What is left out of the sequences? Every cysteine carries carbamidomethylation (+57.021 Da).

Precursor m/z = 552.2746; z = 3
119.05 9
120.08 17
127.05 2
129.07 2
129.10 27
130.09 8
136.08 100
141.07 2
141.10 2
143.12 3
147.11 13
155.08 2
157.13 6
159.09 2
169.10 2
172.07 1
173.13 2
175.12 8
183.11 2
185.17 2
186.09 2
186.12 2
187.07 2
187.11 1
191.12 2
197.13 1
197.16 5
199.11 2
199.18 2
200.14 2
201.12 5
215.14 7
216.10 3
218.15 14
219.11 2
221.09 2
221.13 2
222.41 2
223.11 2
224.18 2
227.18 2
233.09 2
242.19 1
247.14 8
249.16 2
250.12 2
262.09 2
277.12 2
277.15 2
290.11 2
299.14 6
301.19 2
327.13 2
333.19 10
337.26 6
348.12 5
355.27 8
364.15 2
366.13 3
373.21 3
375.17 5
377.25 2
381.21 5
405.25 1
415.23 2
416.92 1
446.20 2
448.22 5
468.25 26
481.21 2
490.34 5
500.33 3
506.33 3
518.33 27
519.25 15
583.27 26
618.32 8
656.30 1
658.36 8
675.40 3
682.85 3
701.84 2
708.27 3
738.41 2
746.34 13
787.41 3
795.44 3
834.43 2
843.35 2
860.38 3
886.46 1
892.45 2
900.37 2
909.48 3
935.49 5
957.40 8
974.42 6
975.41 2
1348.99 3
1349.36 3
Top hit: KLIYYGGNYDSYAK
Reliability: 99%
Calculated monoisotopic mass: 1653.8039 Da | Error: -1.1 ppm | Intensity explained: 62% | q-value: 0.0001 | Neutral mass: 1653.802 Da | Order not fixed by the main ion series: K1-L2
Peak assignments: 129.10 is y1-18, 130.09 is y1-17, 136.08 is imm(Y), 147.11 is y1, 172.07 is internal GN, 199.18 is internal LI-28, 200.14 is y2-18, 201.12 is y2-17, 218.15 is y2, 221.09 is internal YG, 224.18 is b2-18, 227.18 is internal LI, 242.19 is b2, 249.16 is internal IY-28, 277.15 is internal IY, 299.14 is internal YY-28, 327.13 is internal YY, 337.26 is b3-18, 348.12 is internal YDS-18, 355.27 is b3, 366.13 is internal YDS, 381.21 is y3, 468.25 is y4, 490.34 is a4, 500.33 is b4-18, 518.33 is b4, 583.27 is y5, 738.41 is b6, 746.34 is y6, 795.44 is b7, 843.35 is y7-17, 860.38 is y7, 892.45 is b8-17, 900.37 is y8-17, 909.48 is b8, 957.40 is y9-17, 974.42 is y9

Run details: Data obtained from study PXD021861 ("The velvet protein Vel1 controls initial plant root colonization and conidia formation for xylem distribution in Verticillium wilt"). The specimen is from Verticillium dahliae JR2. Mycelium grown 72 h in potato dextrose medium; lysate GFP-Trap pull-down, glycine elution, chloroform-methanol precipitation, RapiGest, trypsin digestion, StageTip cleanup; nanoLC on PepMap C18 50 cm column, Q Exactive HF, HCD, label-free quantification. Experimental condition: strain: JR2; material: mycelium; medium: potato dextrose medium; time: 72 h growth; extract: GFP-Trap affinity pull-down. Enzyme: trypsin. Tandem mass spectra were obtained on Q Exactive HF. Processing: isotope clusters collapsed and converted to charge 1; other peaks left as measured.